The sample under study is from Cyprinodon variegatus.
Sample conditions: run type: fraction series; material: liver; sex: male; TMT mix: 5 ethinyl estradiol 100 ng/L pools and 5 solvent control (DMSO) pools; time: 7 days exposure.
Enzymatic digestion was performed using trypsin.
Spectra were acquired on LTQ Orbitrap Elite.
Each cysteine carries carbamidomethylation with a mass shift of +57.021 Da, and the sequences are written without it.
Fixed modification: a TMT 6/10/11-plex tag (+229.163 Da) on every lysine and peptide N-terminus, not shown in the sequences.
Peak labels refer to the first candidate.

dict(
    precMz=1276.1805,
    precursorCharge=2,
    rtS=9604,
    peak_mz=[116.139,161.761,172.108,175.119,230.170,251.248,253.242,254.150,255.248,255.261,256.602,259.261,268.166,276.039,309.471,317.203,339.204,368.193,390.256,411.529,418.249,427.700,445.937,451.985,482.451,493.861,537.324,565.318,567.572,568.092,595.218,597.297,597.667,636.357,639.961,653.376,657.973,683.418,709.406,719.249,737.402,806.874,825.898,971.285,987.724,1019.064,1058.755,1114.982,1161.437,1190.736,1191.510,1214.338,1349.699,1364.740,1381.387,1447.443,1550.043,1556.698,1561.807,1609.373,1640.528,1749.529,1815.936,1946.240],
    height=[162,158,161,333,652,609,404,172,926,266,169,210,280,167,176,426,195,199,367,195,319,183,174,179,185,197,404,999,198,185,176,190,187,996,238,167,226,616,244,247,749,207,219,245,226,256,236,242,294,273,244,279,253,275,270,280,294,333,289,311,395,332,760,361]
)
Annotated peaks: b(3)+ at 565.318, b(4)+ at 636.357, b(5)+ at 737.402, intact tag at 230.170, y(7)+ at 683.418, b(1)+ at 317.203, a(3)+ at 537.324, a(2)+ at 390.256, y(1)+ at 175.119, b(2)+ at 418.249, y(15)+ at 1561.807, int(PAV) at 268.166, a(5)+ at 709.406, int(PGVN) at 368.193, int(PAVA) at 339.204, int(PGV) at 254.150
Peptide candidates:
1) STFATPGVNVGLFCSTPAVAIGR (0.90)
Chemical formula: C111[13C]4H184N29[15N]O33S
Share of listed intensity explained: 36%
Cleavages seen: 8 of 22
Neutral mass: 2550.346 Da